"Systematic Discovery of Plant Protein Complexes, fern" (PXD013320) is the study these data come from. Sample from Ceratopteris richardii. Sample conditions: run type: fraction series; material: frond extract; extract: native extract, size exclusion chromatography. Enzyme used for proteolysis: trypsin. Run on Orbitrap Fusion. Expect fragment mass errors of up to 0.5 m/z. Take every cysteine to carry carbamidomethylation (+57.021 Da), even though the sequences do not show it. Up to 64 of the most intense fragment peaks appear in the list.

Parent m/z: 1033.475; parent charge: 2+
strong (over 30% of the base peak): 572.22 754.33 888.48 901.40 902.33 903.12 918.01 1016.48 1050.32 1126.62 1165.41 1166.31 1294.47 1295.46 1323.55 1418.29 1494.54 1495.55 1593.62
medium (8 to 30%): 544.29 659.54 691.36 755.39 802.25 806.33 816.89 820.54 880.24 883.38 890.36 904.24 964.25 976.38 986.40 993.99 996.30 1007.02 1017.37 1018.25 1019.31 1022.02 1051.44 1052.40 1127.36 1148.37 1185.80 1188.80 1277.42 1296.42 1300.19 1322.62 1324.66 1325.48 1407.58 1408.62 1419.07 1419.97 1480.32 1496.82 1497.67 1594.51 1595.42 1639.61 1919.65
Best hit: DFPIVSIEDPFDQDDWK
Conf.: near certain
Modifications: none; Monoisotopic mass: 2064.9317 Da; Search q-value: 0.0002; Protein: phosphopyruvate hydratase (KP509_08G051400, A0A8T2UCE3); Location: 347-363; Order taken from the database: P3-I4, P10-F11, Q13-W16
Fragment matches: y5 at 691.36, y6 at 806.33, y8 at 1050.32, y9 at 1165.41, y10 at 1294.47, y11 at 1407.58, y12 at 1494.54, y13 at 1593.62, y15²⁺ at 902.33, y16²⁺ at 976.38, b5 at 572.22, b8 at 901.40, b9 at 1016.48, b16 at 1919.65, y9-NH3 at 1148.37, y10-NH3 at 1277.42, b7-H2O at 754.33, b8-H2O at 883.38, a5 at 544.29, b7-H2O M+1 at 755.39, b9 M+1 at 1017.37, y8 M+1 at 1051.44, y10 M+1 at 1295.46, y11 M+1 at 1408.62, y13 M+1 at 1594.51